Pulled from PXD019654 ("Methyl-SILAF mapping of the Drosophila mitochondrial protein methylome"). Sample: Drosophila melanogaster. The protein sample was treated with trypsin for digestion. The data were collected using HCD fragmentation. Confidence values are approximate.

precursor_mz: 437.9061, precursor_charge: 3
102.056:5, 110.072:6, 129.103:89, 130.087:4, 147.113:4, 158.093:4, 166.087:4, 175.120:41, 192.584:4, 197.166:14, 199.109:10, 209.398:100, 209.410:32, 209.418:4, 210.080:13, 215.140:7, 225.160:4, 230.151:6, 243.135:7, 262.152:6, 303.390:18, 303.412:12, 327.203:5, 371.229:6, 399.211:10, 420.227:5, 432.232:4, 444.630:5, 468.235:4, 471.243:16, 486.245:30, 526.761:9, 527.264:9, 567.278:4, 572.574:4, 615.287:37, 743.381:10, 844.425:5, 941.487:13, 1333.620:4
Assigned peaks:
  175.120 y1
  262.152 y2
  399.211 y3
  486.245 y4
  615.287 y5
  743.381 y6
  844.425 y7
  941.487 y8
  471.243 y8++
  371.229 b3
  158.093 y1-NH3
  468.235 y4-H2O
  526.761 y9-H2O++
  225.160 b2-NH3
  432.232 parent-NH3+++
  327.203 PTK internal
  102.056 Imm-E
  110.072 Imm-H
  527.264 y9-H2O++ 13C
Hits:
- KIEPTKESHSR - confident
Modifications: none; Chemical formula: C55H94N18O19; Precursor error: +1.7 ppm; Share of listed intensity explained: 39%; Backbone bonds with an ion: 8 of 10; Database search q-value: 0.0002; Source protein: Protein NipSnap (Nipsnap, Q9VXK0); Protein positions: 41-51; Species: Drosophila melanogaster; Neutral mass: 1310.696 Da